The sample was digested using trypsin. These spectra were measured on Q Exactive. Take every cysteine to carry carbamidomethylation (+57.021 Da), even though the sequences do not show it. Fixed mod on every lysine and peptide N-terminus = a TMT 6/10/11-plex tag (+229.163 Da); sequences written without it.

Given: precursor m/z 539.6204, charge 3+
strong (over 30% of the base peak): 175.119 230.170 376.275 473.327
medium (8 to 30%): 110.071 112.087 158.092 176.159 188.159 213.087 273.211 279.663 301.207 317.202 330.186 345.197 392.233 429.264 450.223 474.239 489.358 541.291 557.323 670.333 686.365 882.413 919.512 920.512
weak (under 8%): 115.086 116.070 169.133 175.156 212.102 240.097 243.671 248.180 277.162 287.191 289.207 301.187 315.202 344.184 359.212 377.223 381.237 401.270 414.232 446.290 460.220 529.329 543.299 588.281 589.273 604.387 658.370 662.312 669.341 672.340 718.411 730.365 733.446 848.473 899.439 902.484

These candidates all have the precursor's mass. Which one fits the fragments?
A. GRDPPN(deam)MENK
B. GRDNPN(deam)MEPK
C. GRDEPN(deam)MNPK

It's C: GRDEPN(deam)MNPK.

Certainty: 0.98
Fragment ions: intact tag at 230.17; y_1+ at 376.28; y_2+ at 473.33; b_6++ at 450.22; b_4-NH3+ at 670.33; b_3-NH3+ at 541.29; b_3++ at 279.66; immonium R-NH3 at 112.09; b_6-NH3+ at 882.41; b_6+ at 899.44; b_1+ at 287.19; y_4+ at 718.41; b_4++ at 344.18